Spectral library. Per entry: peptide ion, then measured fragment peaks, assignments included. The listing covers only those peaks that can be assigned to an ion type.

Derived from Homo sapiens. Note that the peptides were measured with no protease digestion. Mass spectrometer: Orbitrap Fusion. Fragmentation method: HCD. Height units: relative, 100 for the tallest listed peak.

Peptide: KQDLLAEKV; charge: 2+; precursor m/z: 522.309
m/z: 84.044; ab: 8; id: imm(E-H2O)
m/z: 84.081; ab: 100; id: imm(K-NH3)
m/z: 86.096; ab: 40; id: imm(L/I)
m/z: 101.071; ab: 6; id: imm(Q)
m/z: 101.107; ab: 6; id: a1
m/z: 102.055; ab: 5; id: imm(E)
m/z: 118.086; ab: 5; id: y1
m/z: 229.155; ab: 5; id: y2-NH3
m/z: 240.134; ab: 18; id: b2-NH3
m/z: 246.181; ab: 17; id: y2
m/z: 357.177; ab: 7; id: QDL internal
m/z: 446.261; ab: 5; id: y4
m/z: 454.764; ab: 3; id: b8-H2O++
m/z: 485.270; ab: 4; id: b4
m/z: 513.303; ab: 22; id: parent-H2O++
m/z: 513.797; ab: 31; id: parent-NH3++
m/z: 598.356; ab: 5; id: b5
m/z: 669.393; ab: 6; id: b6
m/z: 780.425; ab: 6; id: b7-H2O
m/z: 781.417; ab: 5; id: b7-NH3
m/z: 787.457; ab: 7; id: y7
m/z: 798.437; ab: 13; id: b7
m/z: 898.490; ab: 4; id: y8-NH3
m/z: 915.519; ab: 9; id: y8
Estimated confidence: 90%
Lower-ranked matches: KENLLAEKV: 10%

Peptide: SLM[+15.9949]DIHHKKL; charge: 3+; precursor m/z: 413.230
m/z: 86.096; ab: 34; id: imm(L/I)
m/z: 110.071; ab: 44; id: imm(H)
m/z: 132.102; ab: 4; id: y1
m/z: 173.129; ab: 100; id: a2
m/z: 201.124; ab: 19; id: b2
m/z: 243.171; ab: 4; id: y2-NH3
m/z: 251.151; ab: 5; id: IH internal
m/z: 257.198; ab: 5; id: KK internal
m/z: 260.197; ab: 11; id: y2
m/z: 263.070; ab: 10; id: M[+15.9949]D internal
m/z: 266.162; ab: 21; id: HK internal
m/z: 275.126; ab: 14; id: HH internal
m/z: 331.709; ab: 6; id: y5++
m/z: 366.179; ab: 6; id: DIH internal
m/z: 376.155; ab: 6; id: LM[+15.9949]D internal
m/z: 388.209; ab: 3; id: IHH internal
m/z: 388.251; ab: 13; id: y6++
m/z: 388.293; ab: 7; id: y3
m/z: 391.897; ab: 3; id: parent-CH4SO+++
m/z: 394.256; ab: 3; id: HKK internal
m/z: 403.220; ab: 4; id: HHK internal
m/z: 407.226; ab: 4; id: parent-H2O+++
m/z: 445.765; ab: 8; id: y7++
m/z: 487.283; ab: 13; id: y8-CH4SO++
m/z: 510.278; ab: 4; id: y8-H2O++
m/z: 513.214; ab: 4; id: M[+15.9949]DIH internal
m/z: 519.283; ab: 65; id: y8++
m/z: 525.352; ab: 7; id: y4
m/z: 531.316; ab: 3; id: HHKK internal
m/z: 575.826; ab: 6; id: y9++
m/z: 662.410; ab: 6; id: y5
m/z: 890.521; ab: 3; id: y7
Estimated confidence: 99%